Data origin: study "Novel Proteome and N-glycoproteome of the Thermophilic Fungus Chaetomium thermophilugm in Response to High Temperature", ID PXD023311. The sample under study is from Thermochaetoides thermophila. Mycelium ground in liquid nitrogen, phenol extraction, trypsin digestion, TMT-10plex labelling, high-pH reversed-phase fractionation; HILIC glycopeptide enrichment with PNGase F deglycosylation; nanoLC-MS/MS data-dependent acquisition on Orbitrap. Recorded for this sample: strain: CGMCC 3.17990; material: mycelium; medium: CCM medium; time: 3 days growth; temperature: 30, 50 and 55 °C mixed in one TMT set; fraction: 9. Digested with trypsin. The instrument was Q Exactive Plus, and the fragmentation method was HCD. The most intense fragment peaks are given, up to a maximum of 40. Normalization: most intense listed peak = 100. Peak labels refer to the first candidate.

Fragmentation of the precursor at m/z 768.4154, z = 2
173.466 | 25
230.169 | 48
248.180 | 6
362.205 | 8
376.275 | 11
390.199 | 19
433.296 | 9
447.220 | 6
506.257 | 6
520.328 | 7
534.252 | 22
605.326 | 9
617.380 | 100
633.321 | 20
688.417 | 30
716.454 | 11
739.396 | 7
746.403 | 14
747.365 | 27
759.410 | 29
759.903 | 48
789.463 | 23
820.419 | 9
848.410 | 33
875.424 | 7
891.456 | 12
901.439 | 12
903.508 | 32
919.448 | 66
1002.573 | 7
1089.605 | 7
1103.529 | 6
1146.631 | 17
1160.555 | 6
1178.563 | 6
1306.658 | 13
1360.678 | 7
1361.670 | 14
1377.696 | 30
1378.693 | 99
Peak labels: 376.28 y1 +K[TMT6plex]; 433.30 y2 +G; 520.33 y3 +S; 617.38 y4 +P; 688.42 y5 +A; 789.46 y6 +T; 903.51 y7 +N; 1002.57 y8 +V; 1089.61 y9 +S; 1146.63 y10 +G; 390.20 b1 +[TMT6plex]-C[Carbamidomethyl]; 447.22 b2 +G; 534.25 b3 +S; 633.32 b4 +V; 747.37 b5 +N; 848.41 b6 +T; 919.45 b7 +A; 1103.53 b9 +PS; 1160.56 b10 +G; 901.44 b7-H2O; 362.21 a1; 506.26 a3; 605.33 a4; 820.42 a6; 891.46 a7; 759.41 precursor-H2O++; 759.90 precursor-NH3++; 230.17 cleaved tag
Ranking:
1. [TMT6plex]-C[Carbamidomethyl]GSVNTAPSGK[TMT6plex], 99%
Mods: a TMT 6/10/11-plex tag on the N-terminus, carbamidomethylation on C1 and a TMT 6/10/11-plex tag on K11; Monoisotopic mass: 1534.8179 Da; Error: -1.1 ppm; Share of listed intensity explained: 72%; Cleavages seen: 10 of 10; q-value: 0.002; Protein: Uncharacterized protein (CTHT_0046820, G0S9R2); Protein's organism: Chaetomium thermophilum; Observed mass: 1534.816 Da